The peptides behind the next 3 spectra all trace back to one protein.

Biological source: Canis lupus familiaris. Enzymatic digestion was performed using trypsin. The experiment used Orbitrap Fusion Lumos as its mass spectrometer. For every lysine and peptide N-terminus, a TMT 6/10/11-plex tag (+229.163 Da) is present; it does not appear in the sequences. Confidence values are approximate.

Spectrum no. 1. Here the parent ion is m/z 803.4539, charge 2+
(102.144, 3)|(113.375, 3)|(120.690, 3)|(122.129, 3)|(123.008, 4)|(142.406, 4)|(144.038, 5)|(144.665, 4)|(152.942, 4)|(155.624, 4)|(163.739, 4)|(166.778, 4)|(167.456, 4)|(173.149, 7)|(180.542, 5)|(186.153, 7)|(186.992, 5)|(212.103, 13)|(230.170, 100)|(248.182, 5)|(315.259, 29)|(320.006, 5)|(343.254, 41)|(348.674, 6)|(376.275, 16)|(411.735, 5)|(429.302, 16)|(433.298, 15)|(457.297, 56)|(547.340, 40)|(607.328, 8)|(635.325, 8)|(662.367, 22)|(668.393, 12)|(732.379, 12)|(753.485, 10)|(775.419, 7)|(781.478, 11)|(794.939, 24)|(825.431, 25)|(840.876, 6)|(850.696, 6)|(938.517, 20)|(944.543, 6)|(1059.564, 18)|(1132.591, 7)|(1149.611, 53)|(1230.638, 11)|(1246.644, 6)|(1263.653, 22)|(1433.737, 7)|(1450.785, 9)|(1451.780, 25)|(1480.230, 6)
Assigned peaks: 212.103 internal NP | 230.170 intact tag | 315.259 a1 | 343.254 b1 | 376.275 y1 | 429.302 a2 | 433.298 y2 | 457.297 b2 | 547.340 y3 | 662.367 y4 | 668.393 b4 | 753.485 a5 | 781.478 b5 | 794.939 precursor-NH3²⁺ | 825.431 y5 | 938.517 y6 | 944.543 b6 | 1059.564 b7 | 1132.591 y8-NH3 | 1149.611 y8 | 1230.638 b9 | 1263.653 y9
Top candidate: LNPNLYDNGK
Probability correct: 99%

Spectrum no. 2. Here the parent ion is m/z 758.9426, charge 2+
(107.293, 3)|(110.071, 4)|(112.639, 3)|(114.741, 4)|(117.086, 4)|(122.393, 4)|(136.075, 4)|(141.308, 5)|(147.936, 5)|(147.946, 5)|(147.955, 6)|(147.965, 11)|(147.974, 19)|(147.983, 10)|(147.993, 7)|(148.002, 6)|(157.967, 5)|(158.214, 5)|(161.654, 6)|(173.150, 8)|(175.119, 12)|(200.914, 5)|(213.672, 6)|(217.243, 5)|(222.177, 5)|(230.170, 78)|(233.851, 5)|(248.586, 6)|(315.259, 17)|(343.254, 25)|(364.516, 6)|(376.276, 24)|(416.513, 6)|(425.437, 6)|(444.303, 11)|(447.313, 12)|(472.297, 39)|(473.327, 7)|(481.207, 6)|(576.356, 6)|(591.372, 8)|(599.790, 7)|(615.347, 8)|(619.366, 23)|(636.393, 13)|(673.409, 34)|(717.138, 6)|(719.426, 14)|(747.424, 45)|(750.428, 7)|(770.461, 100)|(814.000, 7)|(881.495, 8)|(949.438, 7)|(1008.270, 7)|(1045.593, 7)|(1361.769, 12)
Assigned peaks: 230.170 intact tag | 315.259 a1 | 343.254 b1 | 376.276 y1 | 444.303 a2 | 447.313 y2 | 472.297 b2 | 576.356 y3 | 591.372 a3 | 619.366 b3 | 673.409 y4 | 719.426 a4 | 747.424 b4 | 750.428 precursor-NH3²⁺ | 770.461 y5 | 881.495 y6-NH3 | 1045.593 y7
Top candidate: IEFQPPEAK
Probability correct: 99%

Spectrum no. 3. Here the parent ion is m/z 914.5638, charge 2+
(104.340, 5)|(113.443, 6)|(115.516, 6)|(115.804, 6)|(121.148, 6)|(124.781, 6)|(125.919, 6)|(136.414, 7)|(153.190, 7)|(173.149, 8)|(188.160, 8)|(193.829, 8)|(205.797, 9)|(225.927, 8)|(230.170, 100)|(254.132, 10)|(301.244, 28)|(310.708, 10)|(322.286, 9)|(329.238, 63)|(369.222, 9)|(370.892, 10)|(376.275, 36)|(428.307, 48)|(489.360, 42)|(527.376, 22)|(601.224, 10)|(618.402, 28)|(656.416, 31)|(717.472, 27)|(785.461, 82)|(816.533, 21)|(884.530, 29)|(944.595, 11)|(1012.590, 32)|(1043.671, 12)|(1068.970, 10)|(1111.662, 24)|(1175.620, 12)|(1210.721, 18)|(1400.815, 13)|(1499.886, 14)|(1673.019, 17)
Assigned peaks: 230.170 intact tag | 301.244 a1 | 329.238 b1 | 376.275 y1 | 428.307 b2 | 489.360 y2 | 527.376 b3 | 618.402 y3 | 656.416 b4 | 717.472 y4 | 785.461 b5 | 816.533 y5 | 884.530 b6 | 944.595 y6 | 1012.590 b7 | 1043.671 y7 | 1111.662 b8 | 1210.721 b9 | 1400.815 y10 | 1499.886 y11
Top candidate: VVVEEVQVVELK
Probability correct: 99%

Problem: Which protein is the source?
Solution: (E3-independent) E2 ubiquitin-conjugating enzyme (UBE2O, A0A8I3S2V5).

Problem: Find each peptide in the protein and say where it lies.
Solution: VVVEEVQVVELK (292-303), IEFQPPEAK (943-951), LNPNLYDNGK (1028-1037).

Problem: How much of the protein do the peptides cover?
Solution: The coverage comes to 31 of 1352 residues, or 2%.